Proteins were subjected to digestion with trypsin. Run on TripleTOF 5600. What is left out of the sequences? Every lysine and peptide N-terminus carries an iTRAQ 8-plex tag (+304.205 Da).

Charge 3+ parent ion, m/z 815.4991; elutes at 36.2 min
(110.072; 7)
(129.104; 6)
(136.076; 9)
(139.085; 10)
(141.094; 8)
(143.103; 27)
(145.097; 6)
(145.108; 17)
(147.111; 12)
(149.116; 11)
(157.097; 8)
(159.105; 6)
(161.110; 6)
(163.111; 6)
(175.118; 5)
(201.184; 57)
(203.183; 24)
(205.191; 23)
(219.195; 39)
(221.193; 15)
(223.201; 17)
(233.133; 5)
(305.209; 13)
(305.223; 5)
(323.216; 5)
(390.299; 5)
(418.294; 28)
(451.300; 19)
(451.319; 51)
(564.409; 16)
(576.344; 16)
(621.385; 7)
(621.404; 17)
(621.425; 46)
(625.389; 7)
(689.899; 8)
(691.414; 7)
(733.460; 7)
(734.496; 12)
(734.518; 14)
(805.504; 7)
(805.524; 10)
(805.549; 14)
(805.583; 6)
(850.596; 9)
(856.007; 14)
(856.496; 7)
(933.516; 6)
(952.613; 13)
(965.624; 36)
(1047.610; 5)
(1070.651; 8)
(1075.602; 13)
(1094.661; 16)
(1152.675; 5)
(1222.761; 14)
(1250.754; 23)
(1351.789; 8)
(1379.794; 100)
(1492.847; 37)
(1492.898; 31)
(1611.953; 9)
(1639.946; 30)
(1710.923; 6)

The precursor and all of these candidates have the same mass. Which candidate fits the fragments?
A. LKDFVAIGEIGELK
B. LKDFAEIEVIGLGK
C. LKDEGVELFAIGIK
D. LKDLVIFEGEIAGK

Answer: C
Match counts for b and y ions: 5 for A, 5 for B, 16 for C and 4 for D.

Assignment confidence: 99%
Peak identities:
int(GV-CO)	129.104
int(GV)	157.097
a1	390.299
b1	418.294
y1	451.319
y2	564.409
b5++	576.344
y3	621.425
y4	734.518
y5	805.549
b2	850.596
b10++	856.007
y6	952.613
b3	965.624
b4	1094.661
a6	1222.761
b6	1250.754
b7	1379.794
b8	1492.898
a9	1611.953
b9	1639.946